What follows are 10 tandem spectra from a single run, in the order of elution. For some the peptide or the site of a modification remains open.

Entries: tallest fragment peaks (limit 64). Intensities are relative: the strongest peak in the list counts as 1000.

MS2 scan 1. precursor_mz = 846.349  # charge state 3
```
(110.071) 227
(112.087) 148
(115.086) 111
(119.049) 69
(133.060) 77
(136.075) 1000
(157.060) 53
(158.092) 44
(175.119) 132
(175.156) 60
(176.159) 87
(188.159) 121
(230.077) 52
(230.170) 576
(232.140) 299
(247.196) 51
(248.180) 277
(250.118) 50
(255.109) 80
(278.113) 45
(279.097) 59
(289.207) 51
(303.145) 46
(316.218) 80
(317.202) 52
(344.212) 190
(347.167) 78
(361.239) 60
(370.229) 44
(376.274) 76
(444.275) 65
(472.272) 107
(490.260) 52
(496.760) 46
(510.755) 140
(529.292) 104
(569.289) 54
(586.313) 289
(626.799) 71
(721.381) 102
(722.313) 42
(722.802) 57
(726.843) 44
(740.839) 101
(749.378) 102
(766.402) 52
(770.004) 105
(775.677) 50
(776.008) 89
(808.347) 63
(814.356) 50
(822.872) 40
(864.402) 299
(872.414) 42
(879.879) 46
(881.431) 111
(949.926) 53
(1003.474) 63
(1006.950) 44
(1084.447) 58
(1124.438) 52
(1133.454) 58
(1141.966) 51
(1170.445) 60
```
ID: [TMT6plex]-NQGGYDRYS[Phospho]GGNYRDNYDN
How sure: 0.95
Next best: none in contention
Calculated monoisotopic mass: 2536.0244 Da
Backbone bonds with an ion: 8 of 18
Peak assignments: R-NH3 immonium at 112.087, y1 at 133.060, Y immonium at 136.075, y2-H2O at 230.077, tag ion at 230.170, NY-CO internal at 250.118, NY internal at 278.113, YD internal at 279.097, a1 at 316.218, b1 at 344.212, a2 at 444.275, b2 at 472.272, b7++ at 510.755, b3 at 529.292, b4-NH3 at 569.289, b4 at 586.313, b9-H3PO4++ at 626.799, a5 at 721.381, b12-H3PO4++ at 740.839, b5 at 749.378, b6 at 864.402, b7-NH3 at 1003.474, y10-NH3 at 1170.445

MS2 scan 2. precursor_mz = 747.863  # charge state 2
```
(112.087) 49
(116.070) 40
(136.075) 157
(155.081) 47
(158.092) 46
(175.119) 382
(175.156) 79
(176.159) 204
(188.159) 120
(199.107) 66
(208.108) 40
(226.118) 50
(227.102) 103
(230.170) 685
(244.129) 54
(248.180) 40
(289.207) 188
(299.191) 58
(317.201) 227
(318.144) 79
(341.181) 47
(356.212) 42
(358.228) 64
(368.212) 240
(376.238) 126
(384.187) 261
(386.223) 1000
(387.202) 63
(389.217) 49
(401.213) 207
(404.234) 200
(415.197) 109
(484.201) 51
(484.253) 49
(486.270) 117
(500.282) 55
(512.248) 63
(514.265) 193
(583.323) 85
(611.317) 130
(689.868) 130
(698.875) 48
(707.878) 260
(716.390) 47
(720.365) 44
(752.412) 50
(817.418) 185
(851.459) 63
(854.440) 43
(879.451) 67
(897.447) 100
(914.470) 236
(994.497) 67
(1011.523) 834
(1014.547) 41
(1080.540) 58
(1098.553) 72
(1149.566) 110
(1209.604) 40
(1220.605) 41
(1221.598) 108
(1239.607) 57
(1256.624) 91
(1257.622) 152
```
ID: [TMT6plex]-SS[Phospho]PPPGYVPER
How sure: 0.95
Next best: none in contention
Calculated monoisotopic mass: 1493.7119 Da
Backbone bonds with an ion: 8 of 10
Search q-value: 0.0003
Peak assignments: R-NH3 immonium at 112.087, Y immonium at 136.075, PG internal at 155.081, y1-NH3 at 158.092, y1 at 175.119, PE-CO internal at 199.107, PE internal at 227.102, tag ion at 230.170, a1 at 289.207, b1 at 317.201, PGY internal at 318.144, y3-NH3 at 384.187, b2-H3PO4 at 386.223, y3 at 401.213, PPGY internal at 415.197, b2 at 484.201, y4 at 500.282, PPPGY internal at 512.248, PPGYV internal at 514.265, PPPGYV internal at 611.317, p-H3PO4++ at 698.875, y6 at 720.365, y7 at 817.418, y8-NH3 at 897.447, y8 at 914.470, y9-NH3 at 994.497, y9 at 1011.523, y10-H3PO4 at 1080.540

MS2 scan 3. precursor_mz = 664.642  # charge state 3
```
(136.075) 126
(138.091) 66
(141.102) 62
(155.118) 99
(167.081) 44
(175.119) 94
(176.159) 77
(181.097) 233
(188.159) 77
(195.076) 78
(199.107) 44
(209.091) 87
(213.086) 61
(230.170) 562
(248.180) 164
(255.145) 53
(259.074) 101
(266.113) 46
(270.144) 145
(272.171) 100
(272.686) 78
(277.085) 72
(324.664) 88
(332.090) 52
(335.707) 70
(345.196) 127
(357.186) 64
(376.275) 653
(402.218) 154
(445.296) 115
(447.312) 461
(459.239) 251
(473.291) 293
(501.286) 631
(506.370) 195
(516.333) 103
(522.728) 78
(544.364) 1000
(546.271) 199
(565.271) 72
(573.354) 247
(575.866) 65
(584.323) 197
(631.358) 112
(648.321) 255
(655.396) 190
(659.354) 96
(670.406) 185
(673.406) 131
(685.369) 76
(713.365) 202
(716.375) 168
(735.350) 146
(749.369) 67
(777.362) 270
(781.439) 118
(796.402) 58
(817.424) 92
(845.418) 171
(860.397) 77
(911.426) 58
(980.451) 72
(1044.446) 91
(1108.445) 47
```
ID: [TMT6plex]-GGDSIGET[Phospho]PTPGAS[Phospho]K[TMT6plex]
How sure: 0.55
Next best: [TMT6plex]-GGDSIGETPT[Phospho]PGAS[Phospho]K[TMT6plex], 0.45
Same sequence; the site is what is uncertain.
Peak assignments (best match): tag ion at 230.170, y5-H3PO4++ at 335.707, y1 at 376.275, y2-H3PO4 at 445.296, b3 at 459.239, y3-H3PO4 at 516.333, b4 at 546.271, y4-H3PO4 at 573.354, a5 at 631.358, b5 at 659.354, y5-H3PO4 at 670.406, b6 at 716.375, a7 at 817.424, b7 at 845.418

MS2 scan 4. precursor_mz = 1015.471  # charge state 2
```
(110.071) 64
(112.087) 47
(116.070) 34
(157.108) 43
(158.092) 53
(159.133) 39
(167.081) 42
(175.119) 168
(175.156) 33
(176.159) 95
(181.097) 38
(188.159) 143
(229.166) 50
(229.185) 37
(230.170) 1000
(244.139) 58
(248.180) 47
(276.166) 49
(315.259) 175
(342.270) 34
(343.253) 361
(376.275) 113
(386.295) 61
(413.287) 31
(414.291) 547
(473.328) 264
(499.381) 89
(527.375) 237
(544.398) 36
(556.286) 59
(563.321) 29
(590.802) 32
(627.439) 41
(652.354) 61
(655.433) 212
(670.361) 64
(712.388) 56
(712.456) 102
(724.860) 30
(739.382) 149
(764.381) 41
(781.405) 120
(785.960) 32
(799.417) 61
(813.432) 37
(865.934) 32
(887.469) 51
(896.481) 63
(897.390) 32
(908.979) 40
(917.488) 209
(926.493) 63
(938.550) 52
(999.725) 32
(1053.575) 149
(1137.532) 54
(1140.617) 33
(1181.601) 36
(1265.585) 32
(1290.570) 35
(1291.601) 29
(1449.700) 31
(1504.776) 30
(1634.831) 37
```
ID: [TMT6plex]-LAIQGPEDS[Phospho]PSRQS[Phospho]R
How sure: 0.75
Next best: [TMT6plex]-LAIQGPEDSPS[Phospho]RQS[Phospho]R, 0.15; [TMT6plex]-LAIQGPEDS[Phospho]PS[Phospho]RQSR, 0.10
Same sequence; the site is what is uncertain.
Peak assignments (best match): R-NH3 immonium at 112.087, y1-H2O at 157.108, y1-NH3 at 158.092, y1 at 175.119, tag ion at 230.170, y2-H3PO4 at 244.139, a1 at 315.259, b1 at 343.253, a2 at 386.295, b2 at 414.291, a3 at 499.381, b3 at 527.375, a4 at 627.439, b4 at 655.433, y6-H3PO4 at 712.388, b5 at 712.456, b7 at 938.550, b8 at 1053.575

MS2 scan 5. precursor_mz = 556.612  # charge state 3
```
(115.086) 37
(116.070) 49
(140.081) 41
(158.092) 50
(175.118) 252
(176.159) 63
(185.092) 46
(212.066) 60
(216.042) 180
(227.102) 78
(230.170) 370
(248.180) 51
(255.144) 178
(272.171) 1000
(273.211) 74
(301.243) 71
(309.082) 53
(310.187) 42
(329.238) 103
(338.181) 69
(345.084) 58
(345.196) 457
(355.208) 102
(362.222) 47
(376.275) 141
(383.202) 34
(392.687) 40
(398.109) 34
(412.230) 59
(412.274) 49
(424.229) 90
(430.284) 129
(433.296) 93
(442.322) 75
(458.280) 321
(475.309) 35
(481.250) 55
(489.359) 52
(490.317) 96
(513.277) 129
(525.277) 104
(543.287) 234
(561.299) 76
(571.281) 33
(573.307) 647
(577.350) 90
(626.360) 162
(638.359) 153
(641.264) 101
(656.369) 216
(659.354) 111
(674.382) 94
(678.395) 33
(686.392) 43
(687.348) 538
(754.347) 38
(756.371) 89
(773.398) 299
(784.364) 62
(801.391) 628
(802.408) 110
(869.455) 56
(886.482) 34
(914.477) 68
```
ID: [TMT6plex]-DIDNNLITST[Phospho]PR
How sure: 0.90
Next best: none in contention
Calculated monoisotopic mass: 1666.8130 Da
Backbone bonds with an ion: 9 of 11
Peak assignments: y1-NH3 at 158.092, y1 at 175.118, tag ion at 230.170, y2-NH3 at 255.144, y2 at 272.171, b1 at 345.196, y3-H3PO4 at 355.208, a2 at 430.284, b2 at 458.280, y5-H3PO4 at 543.287, b3 at 573.307, y5 at 641.264, y6-H3PO4 at 656.369, a4 at 659.354, b4 at 687.348, y6 at 754.347, a5 at 773.398, b5-NH3 at 784.364, b5 at 801.391, a6 at 886.482, b6 at 914.477

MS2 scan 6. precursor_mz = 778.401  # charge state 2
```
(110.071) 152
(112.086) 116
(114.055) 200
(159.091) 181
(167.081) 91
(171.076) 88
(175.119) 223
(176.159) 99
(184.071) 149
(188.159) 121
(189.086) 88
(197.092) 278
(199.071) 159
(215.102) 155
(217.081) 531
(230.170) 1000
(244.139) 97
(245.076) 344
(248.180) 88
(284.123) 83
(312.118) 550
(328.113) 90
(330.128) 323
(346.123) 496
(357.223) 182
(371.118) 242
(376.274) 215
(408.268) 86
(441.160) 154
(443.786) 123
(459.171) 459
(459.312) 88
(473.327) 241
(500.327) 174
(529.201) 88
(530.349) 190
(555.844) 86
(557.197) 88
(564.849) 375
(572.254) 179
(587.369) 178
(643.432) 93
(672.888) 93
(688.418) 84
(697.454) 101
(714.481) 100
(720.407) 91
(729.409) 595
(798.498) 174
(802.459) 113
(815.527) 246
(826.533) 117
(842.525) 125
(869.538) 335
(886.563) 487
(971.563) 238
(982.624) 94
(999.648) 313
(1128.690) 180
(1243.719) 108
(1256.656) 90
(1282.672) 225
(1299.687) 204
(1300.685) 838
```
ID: [Acetyl]-ATDELATK[TMT6plex]LS[Phospho]R
How sure: 0.98
Next best: none in contention
Calculated monoisotopic mass: 1554.7857 Da
Backbone bonds with an ion: 6 of 10
Peak assignments: R-NH3 immonium at 112.086, b1 at 114.055, y1 at 175.119, TD-CO internal at 189.086, b2-H2O at 197.092, TD-H2O internal at 199.071, b2 at 215.102, TD internal at 217.081, tag ion at 230.170, y2-H3PO4 at 244.139, DE internal at 245.076, b3-H2O at 312.118, TDE-H2O internal at 328.113, b3 at 330.128, TDE internal at 346.123, y3-H3PO4 at 357.223, y5-H3PO4++ at 408.268, b4-H2O at 441.160, y6-H3PO4++ at 443.786, b4 at 459.171, TK[TMT6plex] internal at 459.312, y7-H3PO4++ at 500.327, ATK[TMT6plex] internal at 530.349, y8-H3PO4++ at 564.849, b5 at 572.254, LATK[TMT6plex] internal at 643.432, y10-H3PO4++ at 672.888, y4-H3PO4 at 714.481, p-H3PO4++ at 729.409, y5-H3PO4 at 815.527, y6-H3PO4 at 886.563, y7-H3PO4 at 999.648, y8-H3PO4 at 1128.690, y9-H3PO4 at 1243.719

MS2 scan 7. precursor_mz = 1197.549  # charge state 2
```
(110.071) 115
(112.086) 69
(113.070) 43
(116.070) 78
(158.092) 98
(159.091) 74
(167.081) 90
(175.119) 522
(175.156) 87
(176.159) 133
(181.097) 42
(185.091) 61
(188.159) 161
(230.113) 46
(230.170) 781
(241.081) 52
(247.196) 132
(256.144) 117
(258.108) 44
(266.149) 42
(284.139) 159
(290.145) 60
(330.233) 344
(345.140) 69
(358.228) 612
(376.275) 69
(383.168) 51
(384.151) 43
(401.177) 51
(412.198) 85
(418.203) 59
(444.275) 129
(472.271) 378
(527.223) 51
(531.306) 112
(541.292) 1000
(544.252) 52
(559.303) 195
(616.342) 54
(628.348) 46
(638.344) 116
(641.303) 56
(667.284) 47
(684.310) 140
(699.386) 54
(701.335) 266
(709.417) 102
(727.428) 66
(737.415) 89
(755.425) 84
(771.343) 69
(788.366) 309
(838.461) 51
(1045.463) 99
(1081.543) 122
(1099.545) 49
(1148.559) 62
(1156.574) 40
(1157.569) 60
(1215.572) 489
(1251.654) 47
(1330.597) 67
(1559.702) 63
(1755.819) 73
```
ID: [TMT6plex]-QNS[Phospho]PVTQDGIQESPWQDR
How sure: 0.90
Next best: [TMT6plex]-QNSPVT[Phospho]QDGIQESPWQDR, 0.05
Same sequence; the site is what is uncertain.
Calculated monoisotopic mass: 2393.0852 Da
Backbone bonds with an ion: 12 of 17
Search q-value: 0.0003
Peak assignments (best match): R-NH3 immonium at 112.086, y1-NH3 at 158.092, W immonium at 159.091, SP-H2O internal at 167.081, y1 at 175.119, SP internal at 185.091, TQ internal at 230.113, tag ion at 230.170, PW-CO internal at 256.144, QE internal at 258.108, PW internal at 284.139, y2 at 290.145, a1 at 330.233, TQD internal at 345.140, b1 at 358.228, y3-NH3 at 401.177, PWQ internal at 412.198, y3 at 418.203, a2 at 444.275, b2 at 472.271, PWQD internal at 527.223, b3-H3PO4 at 541.292, b4-H3PO4 at 638.344, y5-NH3 at 684.310, y5 at 701.335, b5-H3PO4 at 737.415, y6-NH3 at 771.343, y6 at 788.366, b6-H3PO4 at 838.461, y8 at 1045.463, b8-H3PO4 at 1081.543, p-H3PO4++ at 1148.559, y10 at 1215.572, b10-H3PO4 at 1251.654, y11 at 1330.597, y13 at 1559.702, y15 at 1755.819

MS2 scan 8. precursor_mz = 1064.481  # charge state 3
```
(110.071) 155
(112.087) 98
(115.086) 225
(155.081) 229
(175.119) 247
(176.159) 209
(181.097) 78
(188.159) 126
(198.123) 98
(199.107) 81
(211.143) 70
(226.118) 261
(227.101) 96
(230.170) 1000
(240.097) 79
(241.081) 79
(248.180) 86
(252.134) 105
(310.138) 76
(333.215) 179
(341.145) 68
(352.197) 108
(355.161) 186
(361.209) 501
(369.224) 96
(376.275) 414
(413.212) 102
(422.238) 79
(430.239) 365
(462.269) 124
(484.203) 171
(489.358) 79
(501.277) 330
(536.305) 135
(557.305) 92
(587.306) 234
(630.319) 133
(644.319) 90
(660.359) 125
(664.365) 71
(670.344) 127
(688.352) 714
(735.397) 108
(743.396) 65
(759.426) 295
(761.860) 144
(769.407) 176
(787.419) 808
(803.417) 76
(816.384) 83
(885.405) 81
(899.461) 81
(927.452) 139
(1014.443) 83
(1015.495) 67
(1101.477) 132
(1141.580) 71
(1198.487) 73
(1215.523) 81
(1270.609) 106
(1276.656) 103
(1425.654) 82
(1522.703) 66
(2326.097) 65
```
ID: [TMT6plex]-MPETVPQEEM[Oxidation]PGPPLNSES[Phospho]GEEAPTGR
How sure: 0.95
Next best: none in contention
Calculated monoisotopic mass: 3190.4039 Da
Backbone bonds with an ion: 11 of 26
Peak assignments: R-NH3 immonium at 112.087, PG internal at 155.081, y1 at 175.119, PT-H2O internal at 181.097, PQ-CO internal at 198.123, PT internal at 199.107, PL internal at 211.143, PQ internal at 226.118, PE internal at 227.101, tag ion at 230.170, PGP internal at 252.134, a1 at 333.215, PQE internal at 355.161, b1 at 361.209, y4-NH3 at 413.212, PPLN internal at 422.238, y4 at 430.239, PGPPL internal at 462.269, PQEE internal at 484.203, y5 at 501.277, b3 at 587.306, y6 at 630.319, a4 at 660.359, b4-H2O at 670.344, b4 at 688.352, a5 at 759.426, y15-H3PO4++ at 761.860, b5-H2O at 769.407, b5 at 787.419, y8 at 816.384, y9-H3PO4 at 885.405, y10-H3PO4 at 1014.443, y11-H3PO4 at 1101.477, b8 at 1141.580, y12-H3PO4 at 1215.523, b9 at 1270.609, y14-H3PO4 at 1425.654, y15-H3PO4 at 1522.703

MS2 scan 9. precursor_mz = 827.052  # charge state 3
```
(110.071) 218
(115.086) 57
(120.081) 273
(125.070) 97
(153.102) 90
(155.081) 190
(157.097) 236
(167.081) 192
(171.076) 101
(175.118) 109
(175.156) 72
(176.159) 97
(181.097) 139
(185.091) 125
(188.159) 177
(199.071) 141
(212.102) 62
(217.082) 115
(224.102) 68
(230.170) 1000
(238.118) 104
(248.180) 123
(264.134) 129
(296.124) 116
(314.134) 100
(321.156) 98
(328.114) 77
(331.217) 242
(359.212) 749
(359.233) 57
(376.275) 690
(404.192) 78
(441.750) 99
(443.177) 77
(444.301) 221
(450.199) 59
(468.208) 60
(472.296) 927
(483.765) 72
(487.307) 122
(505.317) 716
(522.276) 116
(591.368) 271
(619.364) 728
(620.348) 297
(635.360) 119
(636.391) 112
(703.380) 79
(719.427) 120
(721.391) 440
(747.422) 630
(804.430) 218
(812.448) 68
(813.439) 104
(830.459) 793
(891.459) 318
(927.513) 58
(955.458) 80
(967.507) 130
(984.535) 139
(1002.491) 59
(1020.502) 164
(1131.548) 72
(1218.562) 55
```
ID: [TMT6plex]-ELFQT[Phospho]PGPSEESM[Oxidation]TDEK[TMT6plex]
How sure: 0.95
Next best: none in contention
Calculated monoisotopic mass: 2478.1279 Da
Backbone bonds with an ion: 9 of 16
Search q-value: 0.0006
Peak assignments: F immonium at 120.081, PG internal at 155.081, PS-CO internal at 157.097, PS-H2O internal at 167.081, PS internal at 185.091, SE-H2O internal at 199.071, SE internal at 217.082, tag ion at 230.170, PSE-H2O internal at 296.124, PSE internal at 314.134, a1 at 331.217, b1 at 359.212, y1 at 376.275, PSEE internal at 443.177, a2 at 444.301, PGPSE internal at 468.208, b2 at 472.296, y2-H2O at 487.307, y2 at 505.317, a3 at 591.368, b3 at 619.364, y3 at 620.348, y4-H2O at 703.380, a4 at 719.427, y4 at 721.391, b4 at 747.422, y5-CH4SO at 804.430, b5-H3PO4 at 830.459, y6-CH4SO at 891.459, b6-H3PO4 at 927.513, y6 at 955.458, b7-H3PO4 at 984.535, y7-CH4SO at 1020.502

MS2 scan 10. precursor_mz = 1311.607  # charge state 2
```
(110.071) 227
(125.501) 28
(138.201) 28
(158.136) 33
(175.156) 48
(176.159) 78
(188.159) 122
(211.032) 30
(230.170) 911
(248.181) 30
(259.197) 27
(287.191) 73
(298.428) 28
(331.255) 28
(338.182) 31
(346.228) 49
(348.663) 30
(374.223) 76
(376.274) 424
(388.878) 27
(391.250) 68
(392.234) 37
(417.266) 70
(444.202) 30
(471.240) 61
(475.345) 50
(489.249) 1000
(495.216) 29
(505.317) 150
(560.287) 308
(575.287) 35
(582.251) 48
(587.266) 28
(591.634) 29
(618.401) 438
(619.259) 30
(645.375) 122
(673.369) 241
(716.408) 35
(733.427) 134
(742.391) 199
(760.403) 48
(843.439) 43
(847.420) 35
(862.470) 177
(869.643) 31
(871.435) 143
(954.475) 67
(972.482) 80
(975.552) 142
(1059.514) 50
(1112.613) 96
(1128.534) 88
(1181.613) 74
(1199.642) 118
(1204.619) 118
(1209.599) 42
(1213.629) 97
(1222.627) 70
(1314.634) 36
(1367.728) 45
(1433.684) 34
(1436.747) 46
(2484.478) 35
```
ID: [TMT6plex]-GSDALSET[Phospho]SS[Phospho]VSHIEDLEK[TMT6plex]
How sure: 0.60
Next best: [TMT6plex]-GSDALSETS[Phospho]S[Phospho]VSHIEDLEK[TMT6plex], 0.30; [TMT6plex]-GSDALS[Phospho]ETSS[Phospho]VSHIEDLEK[TMT6plex], 0.05
Same sequence; the site is what is uncertain.
Peak assignments (best match): H immonium at 110.071, tag ion at 230.170, a1 at 259.197, b1 at 287.191, SHI internal at 338.182, a2 at 346.228, b2 at 374.223, y1 at 376.274, b3-H2O at 471.240, b3 at 489.249, HIED internal at 495.216, y2 at 505.317, b4 at 560.287, y3 at 618.401, a5 at 645.375, b5 at 673.369, y4-NH3 at 716.408, y4 at 733.427, b6-H2O at 742.391, b6 at 760.403, y5 at 862.470, b7-H2O at 871.435, b8-H3PO4 at 972.482, y6 at 975.552, b9-H3PO4 at 1059.514, y7 at 1112.613, y8 at 1199.642, y10-H3PO4 at 1367.728

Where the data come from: The sample material stems from Homo sapiens. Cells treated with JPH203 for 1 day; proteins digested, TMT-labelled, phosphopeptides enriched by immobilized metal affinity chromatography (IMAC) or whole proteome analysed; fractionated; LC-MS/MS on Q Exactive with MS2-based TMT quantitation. Sample details: strain: KKU-100; material: biliary tract cancer cells; extract: IMAC phosphopeptide enrichment. Digestion enzyme: trypsin. Data acquired on Q Exactive.